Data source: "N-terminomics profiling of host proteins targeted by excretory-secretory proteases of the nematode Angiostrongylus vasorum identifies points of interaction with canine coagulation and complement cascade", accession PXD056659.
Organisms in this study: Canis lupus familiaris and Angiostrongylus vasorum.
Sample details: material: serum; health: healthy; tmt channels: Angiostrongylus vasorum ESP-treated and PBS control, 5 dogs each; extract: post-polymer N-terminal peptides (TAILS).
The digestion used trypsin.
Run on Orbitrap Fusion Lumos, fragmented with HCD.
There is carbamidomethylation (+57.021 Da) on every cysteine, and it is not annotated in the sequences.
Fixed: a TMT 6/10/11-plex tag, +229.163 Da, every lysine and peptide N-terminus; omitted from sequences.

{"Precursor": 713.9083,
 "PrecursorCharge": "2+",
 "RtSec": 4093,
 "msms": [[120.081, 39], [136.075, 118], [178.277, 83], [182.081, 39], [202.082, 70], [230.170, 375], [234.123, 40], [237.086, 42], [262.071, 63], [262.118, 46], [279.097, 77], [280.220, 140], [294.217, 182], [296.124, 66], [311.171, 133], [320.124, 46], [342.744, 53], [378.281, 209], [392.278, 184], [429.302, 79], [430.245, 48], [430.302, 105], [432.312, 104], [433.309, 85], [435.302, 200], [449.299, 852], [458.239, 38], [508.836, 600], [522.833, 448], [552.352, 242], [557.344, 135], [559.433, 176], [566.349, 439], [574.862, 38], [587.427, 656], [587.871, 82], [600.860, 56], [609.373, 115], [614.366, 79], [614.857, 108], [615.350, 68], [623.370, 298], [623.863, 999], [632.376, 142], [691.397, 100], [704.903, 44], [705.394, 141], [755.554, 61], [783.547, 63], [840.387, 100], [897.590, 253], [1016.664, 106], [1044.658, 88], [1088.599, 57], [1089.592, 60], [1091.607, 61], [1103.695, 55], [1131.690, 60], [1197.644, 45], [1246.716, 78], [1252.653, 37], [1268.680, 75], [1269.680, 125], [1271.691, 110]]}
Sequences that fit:
* KPVNFSNY | confident
Mods: only the fixed ones
Molecular formula: C61[13C]8H105N13[15N]2O17
Monoisotopic mass: 1425.8022 Da
Explained intensity: 52%
Bonds covered: 6 of 7
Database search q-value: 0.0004
Protein match: Prothrombin (F2, A0A8C0PX10)
Residues: 469-476
Termini: one end was not made by the enzyme
Residues the ladder does not order: P2-V3
Peak labels:
b4 2+: 449.299
b1: 587.427
b5 2+: 522.833
b6 2+: 566.349
whole tag: 230.170
b7 2+: 623.370
b4: 897.590
a1: 559.433
prec-NH3 2+: 705.394
b6-H2O 2+: 557.344
int(PVN): 311.171
Imm-Y: 136.075
b7-NH3 2+: 614.857
a5: 1016.664
y7: 840.387
b5: 1044.658
b7-H2O 2+: 614.366
y2-NH3: 279.097
int(SN): 202.082
y2: 296.124
b3: 783.547
a3: 755.554
b6: 1131.690
a6: 1103.695
int(NF): 262.118
prec-H2O 2+: 704.903
int(NF-CO): 234.123
y1: 182.081
Imm-F: 120.081
int(PVNF): 458.239